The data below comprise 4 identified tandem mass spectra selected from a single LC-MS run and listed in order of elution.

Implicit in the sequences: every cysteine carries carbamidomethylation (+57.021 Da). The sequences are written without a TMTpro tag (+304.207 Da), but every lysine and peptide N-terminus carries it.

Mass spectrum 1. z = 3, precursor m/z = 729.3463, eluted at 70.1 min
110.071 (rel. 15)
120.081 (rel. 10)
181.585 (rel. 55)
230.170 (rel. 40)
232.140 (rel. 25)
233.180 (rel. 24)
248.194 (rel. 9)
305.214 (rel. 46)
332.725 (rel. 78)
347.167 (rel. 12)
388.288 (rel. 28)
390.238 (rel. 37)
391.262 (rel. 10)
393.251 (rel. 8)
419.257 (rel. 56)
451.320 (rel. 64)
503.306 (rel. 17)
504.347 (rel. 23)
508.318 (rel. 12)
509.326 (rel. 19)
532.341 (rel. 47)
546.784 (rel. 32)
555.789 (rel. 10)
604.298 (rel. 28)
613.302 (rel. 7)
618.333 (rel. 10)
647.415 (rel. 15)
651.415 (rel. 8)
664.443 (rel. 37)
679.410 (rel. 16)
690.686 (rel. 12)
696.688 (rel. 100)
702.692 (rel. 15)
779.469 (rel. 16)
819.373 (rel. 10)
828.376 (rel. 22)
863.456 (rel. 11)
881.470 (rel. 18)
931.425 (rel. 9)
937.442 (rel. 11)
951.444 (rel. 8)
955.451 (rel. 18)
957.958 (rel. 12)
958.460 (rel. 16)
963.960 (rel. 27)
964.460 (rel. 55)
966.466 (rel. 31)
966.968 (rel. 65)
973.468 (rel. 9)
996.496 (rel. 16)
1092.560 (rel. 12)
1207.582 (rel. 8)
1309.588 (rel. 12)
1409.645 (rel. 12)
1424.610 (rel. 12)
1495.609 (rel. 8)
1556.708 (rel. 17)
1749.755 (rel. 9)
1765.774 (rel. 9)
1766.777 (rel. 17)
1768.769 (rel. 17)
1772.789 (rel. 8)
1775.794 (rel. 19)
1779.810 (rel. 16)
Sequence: NLFSDDES[+79.9663]DDGRK (99%)
Modified residues: phosphorylation on S8; Order not shown by the fragments: S4-D5, E7-D9, G11-R12
Assigned peaks:
110.071 (rel. 15) [unassigned]
120.081 (rel. 10) [F immonium]
181.585 (rel. 55) [unassigned]
230.170 (rel. 40) [unassigned]
232.140 (rel. 25) [unassigned]
233.180 (rel. 24) [unassigned]
248.194 (rel. 9) [unassigned]
305.214 (rel. 46) [whole tag]
332.725 (rel. 78) [y3²⁺]
347.167 (rel. 12) [unassigned]
388.288 (rel. 28) [unassigned]
390.238 (rel. 37) [y4²⁺]
391.262 (rel. 10) [a1]
393.251 (rel. 8) [unassigned]
419.257 (rel. 56) [b1]
451.320 (rel. 64) [y1]
503.306 (rel. 17) [unassigned]
504.347 (rel. 23) [a2]
508.318 (rel. 12) [unassigned]
509.326 (rel. 19) [unassigned]
532.341 (rel. 47) [b2]
546.784 (rel. 32) [y7-H3PO4²⁺]
555.789 (rel. 10) [unassigned]
604.298 (rel. 28) [y8-H3PO4²⁺]
613.302 (rel. 7) [unassigned]
618.333 (rel. 10) [unassigned]
647.415 (rel. 15) [y3-NH3]
651.415 (rel. 8) [a3]
664.443 (rel. 37) [y3]
679.410 (rel. 16) [b3]
690.686 (rel. 12) [unassigned]
696.688 (rel. 100) [precursor-H3PO4³⁺]
702.692 (rel. 15) [unassigned]
779.469 (rel. 16) [y4]
819.373 (rel. 10) [b12-H3PO4²⁺]
828.376 (rel. 22) [unassigned]
863.456 (rel. 11) [b5-H2O]
881.470 (rel. 18) [b5]
931.425 (rel. 9) [unassigned]
937.442 (rel. 11) [unassigned]
951.444 (rel. 8) [unassigned]
955.451 (rel. 18) [unassigned]
957.958 (rel. 12) [unassigned]
958.460 (rel. 16) [unassigned]
963.960 (rel. 27) [unassigned]
964.460 (rel. 55) [unassigned]
966.466 (rel. 31) [unassigned]
966.968 (rel. 65) [unassigned]
973.468 (rel. 9) [unassigned]
996.496 (rel. 16) [b6]
1092.560 (rel. 12) [y7-H3PO4]
1207.582 (rel. 8) [y8-H3PO4]
1309.588 (rel. 12) [b9-H3PO4]
1409.645 (rel. 12) [y10-H3PO4]
1424.610 (rel. 12) [b10-H3PO4]
1495.609 (rel. 8) [unassigned]
1556.708 (rel. 17) [y11-H3PO4]
1749.755 (rel. 9) [y12-H2O]
1765.774 (rel. 9) [unassigned]
1766.777 (rel. 17) [unassigned]
1768.769 (rel. 17) [unassigned]
1772.789 (rel. 8) [unassigned]
1775.794 (rel. 19) [unassigned]
1779.810 (rel. 16) [unassigned]

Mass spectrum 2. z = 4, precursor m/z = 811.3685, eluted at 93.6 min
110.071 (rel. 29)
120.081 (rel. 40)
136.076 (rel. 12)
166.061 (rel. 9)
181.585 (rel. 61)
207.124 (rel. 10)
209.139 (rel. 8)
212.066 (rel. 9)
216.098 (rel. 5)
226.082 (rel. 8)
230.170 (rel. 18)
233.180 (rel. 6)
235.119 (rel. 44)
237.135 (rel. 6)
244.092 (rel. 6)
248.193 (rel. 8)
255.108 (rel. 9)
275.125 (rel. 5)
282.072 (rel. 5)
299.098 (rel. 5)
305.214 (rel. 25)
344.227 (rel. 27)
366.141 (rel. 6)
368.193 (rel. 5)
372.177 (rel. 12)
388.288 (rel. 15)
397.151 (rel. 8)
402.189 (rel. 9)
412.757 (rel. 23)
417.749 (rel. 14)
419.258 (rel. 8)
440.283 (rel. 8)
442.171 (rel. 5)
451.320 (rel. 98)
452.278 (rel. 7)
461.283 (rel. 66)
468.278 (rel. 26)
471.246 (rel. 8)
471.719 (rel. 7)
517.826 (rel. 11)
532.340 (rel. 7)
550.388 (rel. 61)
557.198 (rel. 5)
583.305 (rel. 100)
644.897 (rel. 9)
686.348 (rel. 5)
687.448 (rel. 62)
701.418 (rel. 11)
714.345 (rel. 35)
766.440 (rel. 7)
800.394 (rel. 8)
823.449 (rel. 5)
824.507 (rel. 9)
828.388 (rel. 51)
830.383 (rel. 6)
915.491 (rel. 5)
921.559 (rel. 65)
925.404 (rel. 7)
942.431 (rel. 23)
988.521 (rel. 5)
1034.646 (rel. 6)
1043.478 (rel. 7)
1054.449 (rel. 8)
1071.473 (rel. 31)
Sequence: YDMNNEFS[+79.9663]NDENS[+79.9663]ALIPHHVK (99%)
Modified residues: phosphorylation on S8 and phosphorylation on S13; Order not shown by the fragments: F7-L15
Assigned peaks:
110.071 (rel. 29) [H immonium]
120.081 (rel. 40) [F immonium]
136.076 (rel. 12) [Y immonium]
166.061 (rel. 9) [unassigned]
181.585 (rel. 61) [unassigned]
207.124 (rel. 10) [PH-CO internal]
209.139 (rel. 8) [HV-CO internal]
212.066 (rel. 9) [unassigned]
216.098 (rel. 5) [NE-CO internal]
226.082 (rel. 8) [NE-H2O internal]
230.170 (rel. 18) [unassigned]
233.180 (rel. 6) [unassigned]
235.119 (rel. 44) [PH internal]
237.135 (rel. 6) [HV internal]
244.092 (rel. 6) [NE internal]
248.193 (rel. 8) [unassigned]
255.108 (rel. 9) [unassigned]
275.125 (rel. 5) [HH internal]
282.072 (rel. 5) [unassigned]
299.098 (rel. 5) [unassigned]
305.214 (rel. 25) [whole tag]
344.227 (rel. 27) [y3²⁺]
366.141 (rel. 6) [unassigned]
368.193 (rel. 5) [unassigned]
372.177 (rel. 12) [PHH internal]
388.288 (rel. 15) [unassigned]
397.151 (rel. 8) [unassigned]
402.189 (rel. 9) [unassigned]
412.757 (rel. 23) [y4²⁺]
417.749 (rel. 14) [unassigned]
419.258 (rel. 8) [unassigned]
440.283 (rel. 8) [a1]
442.171 (rel. 5) [unassigned]
451.320 (rel. 98) [y1]
452.278 (rel. 7) [unassigned]
461.283 (rel. 66) [y5²⁺]
468.278 (rel. 26) [b1]
471.246 (rel. 8) [PHHV internal]
471.719 (rel. 7) [unassigned]
517.826 (rel. 11) [y6²⁺]
532.340 (rel. 7) [unassigned]
550.388 (rel. 61) [y2]
557.198 (rel. 5) [unassigned]
583.305 (rel. 100) [b2]
644.897 (rel. 9) [unassigned]
686.348 (rel. 5) [a3]
687.448 (rel. 62) [y3]
701.418 (rel. 11) [y10-H3PO4²⁺]
714.345 (rel. 35) [b3]
766.440 (rel. 7) [unassigned]
800.394 (rel. 8) [a4]
823.449 (rel. 5) [y12-H3PO4²⁺]
824.507 (rel. 9) [y4]
828.388 (rel. 51) [b4]
830.383 (rel. 6) [unassigned]
915.491 (rel. 5) [unassigned]
921.559 (rel. 65) [y5]
925.404 (rel. 7) [b5-NH3]
942.431 (rel. 23) [b5]
988.521 (rel. 5) [unassigned]
1034.646 (rel. 6) [y6]
1043.478 (rel. 7) [a6]
1054.449 (rel. 8) [b6-NH3]
1071.473 (rel. 31) [b6]

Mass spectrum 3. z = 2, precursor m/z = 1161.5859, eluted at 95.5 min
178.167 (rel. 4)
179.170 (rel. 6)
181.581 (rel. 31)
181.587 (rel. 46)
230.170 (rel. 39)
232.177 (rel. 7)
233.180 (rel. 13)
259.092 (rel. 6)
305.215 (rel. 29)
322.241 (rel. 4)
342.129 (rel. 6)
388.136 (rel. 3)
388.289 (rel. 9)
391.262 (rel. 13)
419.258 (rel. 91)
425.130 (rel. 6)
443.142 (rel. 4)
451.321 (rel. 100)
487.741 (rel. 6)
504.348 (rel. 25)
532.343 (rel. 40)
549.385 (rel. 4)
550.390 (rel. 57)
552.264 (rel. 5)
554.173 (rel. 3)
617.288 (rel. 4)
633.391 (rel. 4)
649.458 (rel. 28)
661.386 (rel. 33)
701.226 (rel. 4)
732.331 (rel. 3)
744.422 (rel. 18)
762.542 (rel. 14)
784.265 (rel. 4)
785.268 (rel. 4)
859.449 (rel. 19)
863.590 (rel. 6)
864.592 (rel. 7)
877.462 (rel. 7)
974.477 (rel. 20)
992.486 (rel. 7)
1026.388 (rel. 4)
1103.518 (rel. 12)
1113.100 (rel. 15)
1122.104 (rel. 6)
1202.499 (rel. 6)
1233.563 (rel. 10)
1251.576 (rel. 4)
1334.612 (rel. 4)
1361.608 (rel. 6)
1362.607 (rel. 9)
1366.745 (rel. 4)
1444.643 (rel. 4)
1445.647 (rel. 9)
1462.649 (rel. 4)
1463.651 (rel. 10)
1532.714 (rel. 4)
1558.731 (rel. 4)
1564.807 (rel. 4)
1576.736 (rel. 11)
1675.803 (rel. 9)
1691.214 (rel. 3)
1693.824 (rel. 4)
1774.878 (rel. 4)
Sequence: NIET[+79.9663]DDEEETLVVK (99%)
Modified residues: phosphorylation on T4; Order not shown by the fragments: T4-E9
Assigned peaks:
178.167 (rel. 4) [unassigned]
179.170 (rel. 6) [unassigned]
181.581 (rel. 31) [unassigned]
181.587 (rel. 46) [unassigned]
230.170 (rel. 39) [unassigned]
232.177 (rel. 7) [unassigned]
233.180 (rel. 13) [unassigned]
259.092 (rel. 6) [EE internal]
305.215 (rel. 29) [whole tag]
322.241 (rel. 4) [unassigned]
342.129 (rel. 6) [unassigned]
388.136 (rel. 3) [EEE internal]
388.289 (rel. 9) [unassigned]
391.262 (rel. 13) [a1]
419.258 (rel. 91) [b1]
425.130 (rel. 6) [unassigned]
443.142 (rel. 4) [unassigned]
451.321 (rel. 100) [y1]
487.741 (rel. 6) [unassigned]
504.348 (rel. 25) [a2]
532.343 (rel. 40) [b2]
549.385 (rel. 4) [unassigned]
550.390 (rel. 57) [y2]
552.264 (rel. 5) [unassigned]
554.173 (rel. 3) [unassigned]
617.288 (rel. 4) [unassigned]
633.391 (rel. 4) [a3]
649.458 (rel. 28) [y3]
661.386 (rel. 33) [b3]
701.226 (rel. 4) [unassigned]
732.331 (rel. 3) [unassigned]
744.422 (rel. 18) [b4-H3PO4]
762.542 (rel. 14) [y4]
784.265 (rel. 4) [unassigned]
785.268 (rel. 4) [unassigned]
859.449 (rel. 19) [b5-H3PO4]
863.590 (rel. 6) [y5]
864.592 (rel. 7) [y5+i]
877.462 (rel. 7) [unassigned]
974.477 (rel. 20) [b6-H3PO4]
992.486 (rel. 7) [unassigned]
1026.388 (rel. 4) [unassigned]
1103.518 (rel. 12) [b7-H3PO4]
1113.100 (rel. 15) [unassigned]
1122.104 (rel. 6) [unassigned]
1202.499 (rel. 6) [unassigned]
1233.563 (rel. 10) [unassigned]
1251.576 (rel. 4) [unassigned]
1334.612 (rel. 4) [unassigned]
1361.608 (rel. 6) [b9-H3PO4]
1362.607 (rel. 9) [b9-H3PO4+i]
1366.745 (rel. 4) [unassigned]
1444.643 (rel. 4) [unassigned]
1445.647 (rel. 9) [unassigned]
1462.649 (rel. 4) [b10-H3PO4]
1463.651 (rel. 10) [unassigned]
1532.714 (rel. 4) [unassigned]
1558.731 (rel. 4) [unassigned]
1564.807 (rel. 4) [unassigned]
1576.736 (rel. 11) [unassigned]
1675.803 (rel. 9) [unassigned]
1691.214 (rel. 3) [unassigned]
1693.824 (rel. 4) [unassigned]
1774.878 (rel. 4) [unassigned]

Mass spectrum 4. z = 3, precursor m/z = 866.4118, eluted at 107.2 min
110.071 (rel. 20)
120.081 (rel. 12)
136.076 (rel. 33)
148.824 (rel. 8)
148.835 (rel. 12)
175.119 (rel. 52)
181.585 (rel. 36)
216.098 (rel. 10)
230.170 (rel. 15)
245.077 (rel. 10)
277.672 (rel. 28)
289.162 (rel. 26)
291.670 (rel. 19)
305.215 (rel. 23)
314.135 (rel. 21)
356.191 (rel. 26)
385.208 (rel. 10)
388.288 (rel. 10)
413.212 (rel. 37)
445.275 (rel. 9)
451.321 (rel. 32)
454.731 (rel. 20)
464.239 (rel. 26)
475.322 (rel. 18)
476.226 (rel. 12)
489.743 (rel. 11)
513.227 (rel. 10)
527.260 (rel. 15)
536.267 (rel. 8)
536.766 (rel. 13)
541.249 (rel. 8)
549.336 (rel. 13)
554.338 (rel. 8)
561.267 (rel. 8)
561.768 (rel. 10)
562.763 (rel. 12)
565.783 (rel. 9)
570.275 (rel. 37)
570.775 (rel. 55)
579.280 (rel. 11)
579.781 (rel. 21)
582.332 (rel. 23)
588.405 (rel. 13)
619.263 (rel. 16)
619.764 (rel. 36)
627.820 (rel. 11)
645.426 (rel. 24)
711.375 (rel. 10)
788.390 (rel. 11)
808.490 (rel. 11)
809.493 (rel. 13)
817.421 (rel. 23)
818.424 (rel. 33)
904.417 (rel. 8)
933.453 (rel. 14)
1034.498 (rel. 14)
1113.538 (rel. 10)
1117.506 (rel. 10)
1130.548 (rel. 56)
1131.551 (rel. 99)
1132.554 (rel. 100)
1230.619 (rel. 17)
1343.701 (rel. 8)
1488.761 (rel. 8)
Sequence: AS[+79.9663]HENTSGSLVPTDVLEWDR (90%)
Modified residues: phosphorylation on S2; Order not shown by the fragments: A1-V11, P12-D14, V15-E17, W18-D19
Assigned peaks:
110.071 (rel. 20) [H immonium]
120.081 (rel. 12) [unassigned]
136.076 (rel. 33) [unassigned]
148.824 (rel. 8) [unassigned]
148.835 (rel. 12) [unassigned]
175.119 (rel. 52) [y1]
181.585 (rel. 36) [unassigned]
216.098 (rel. 10) [unassigned]
230.170 (rel. 15) [unassigned]
245.077 (rel. 10) [unassigned]
277.672 (rel. 28) [unassigned]
289.162 (rel. 26) [unassigned]
291.670 (rel. 19) [b3-H3PO4²⁺]
305.215 (rel. 23) [whole tag]
314.135 (rel. 21) [PTD internal]
356.191 (rel. 26) [b4-H3PO4²⁺]
385.208 (rel. 10) [unassigned]
388.288 (rel. 10) [unassigned]
413.212 (rel. 37) [b5-H3PO4²⁺]
445.275 (rel. 9) [b2-H3PO4]
451.321 (rel. 32) [unassigned]
454.731 (rel. 20) [unassigned]
464.239 (rel. 26) [unassigned]
475.322 (rel. 18) [unassigned]
476.226 (rel. 12) [y3]
489.743 (rel. 11) [unassigned]
513.227 (rel. 10) [unassigned]
527.260 (rel. 15) [unassigned]
536.267 (rel. 8) [unassigned]
536.766 (rel. 13) [unassigned]
541.249 (rel. 8) [unassigned]
549.336 (rel. 13) [unassigned]
554.338 (rel. 8) [unassigned]
561.267 (rel. 8) [unassigned]
561.768 (rel. 10) [unassigned]
562.763 (rel. 12) [unassigned]
565.783 (rel. 9) [y9²⁺]
570.275 (rel. 37) [unassigned]
570.775 (rel. 55) [unassigned]
579.280 (rel. 11) [b9-H3PO4²⁺]
579.781 (rel. 21) [unassigned]
582.332 (rel. 23) [b3-H3PO4]
588.405 (rel. 13) [unassigned]
619.263 (rel. 16) [b9-H2O²⁺]
619.764 (rel. 36) [unassigned]
627.820 (rel. 11) [unassigned]
645.426 (rel. 24) [unassigned]
711.375 (rel. 10) [b4-H3PO4]
788.390 (rel. 11) [unassigned]
808.490 (rel. 11) [unassigned]
809.493 (rel. 13) [unassigned]
817.421 (rel. 23) [y6]
818.424 (rel. 33) [unassigned]
904.417 (rel. 8) [unassigned]
933.453 (rel. 14) [unassigned]
1034.498 (rel. 14) [unassigned]
1113.538 (rel. 10) [unassigned]
1117.506 (rel. 10) [unassigned]
1130.548 (rel. 56) [y9]
1131.551 (rel. 99) [unassigned]
1132.554 (rel. 100) [unassigned]
1230.619 (rel. 17) [unassigned]
1343.701 (rel. 8) [unassigned]
1488.761 (rel. 8) [unassigned]
Probable co-eluting peptide: GILGYTEDEVVSQDFVHDNR [z=3] - y2 289.16, b2 475.32, y4 541.25, b3 588.41, b4 645.43, b5 808.49, y9 1117.51

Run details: Material from Plasmodium falciparum 3D7 was analysed. The sample: strain: 3D7; material: schizonts; treatment: compound 2 for 2 h then washout for 15 min; extract: phosphopeptides (SMOAC TiO2 and Fe-NTA), high pH reversed-phase fraction; tmt mix: PKG-GFP control, pkg T695A and pkg T695E lines (rapamycin treated), 3 biological x 2 technical replicates; fraction: 4. Digestion of the proteins employed trypsin. For these measurements the instrument was Orbitrap Eclipse and fragmentation was done by HCD.